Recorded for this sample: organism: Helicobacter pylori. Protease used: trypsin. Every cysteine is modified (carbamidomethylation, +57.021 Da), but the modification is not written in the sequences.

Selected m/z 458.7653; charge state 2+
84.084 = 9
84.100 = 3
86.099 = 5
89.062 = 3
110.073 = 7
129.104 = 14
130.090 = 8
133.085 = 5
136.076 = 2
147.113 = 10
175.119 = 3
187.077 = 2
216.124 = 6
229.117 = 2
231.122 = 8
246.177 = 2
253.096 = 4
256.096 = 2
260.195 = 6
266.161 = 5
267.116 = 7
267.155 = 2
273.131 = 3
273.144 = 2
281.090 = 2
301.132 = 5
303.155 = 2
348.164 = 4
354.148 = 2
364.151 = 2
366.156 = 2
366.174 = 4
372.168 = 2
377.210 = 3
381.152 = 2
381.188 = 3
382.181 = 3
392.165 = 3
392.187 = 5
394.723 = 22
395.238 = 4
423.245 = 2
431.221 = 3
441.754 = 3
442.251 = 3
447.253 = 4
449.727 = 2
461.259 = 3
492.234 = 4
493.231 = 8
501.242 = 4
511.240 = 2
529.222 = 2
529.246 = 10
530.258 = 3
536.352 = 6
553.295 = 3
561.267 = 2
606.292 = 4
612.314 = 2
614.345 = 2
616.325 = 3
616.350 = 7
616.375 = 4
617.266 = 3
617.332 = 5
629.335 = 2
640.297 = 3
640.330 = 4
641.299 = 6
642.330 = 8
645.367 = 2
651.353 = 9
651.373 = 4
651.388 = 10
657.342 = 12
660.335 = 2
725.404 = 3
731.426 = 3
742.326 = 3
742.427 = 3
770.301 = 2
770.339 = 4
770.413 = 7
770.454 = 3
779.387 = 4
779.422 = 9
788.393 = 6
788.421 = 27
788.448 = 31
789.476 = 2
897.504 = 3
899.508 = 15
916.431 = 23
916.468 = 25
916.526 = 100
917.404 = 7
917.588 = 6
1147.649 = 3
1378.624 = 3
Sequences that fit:
#1 KHDLYIK [leaning, 80%]
#2 something else [doubtful, 20%]
Fragment matches:
  916.526 prec
  788.421 y6
  394.723 y6 2+
  129.104 y1-H2O
  657.342 b5
  147.113 y1
  110.073 imm. H
  770.413 b6
  536.352 y4
  260.195 y2
  86.099 imm. L/I
  266.161 b2
  651.373 y5
  742.427 a6
  640.297 b5-NH3
  381.188 b3
  136.076 imm. Y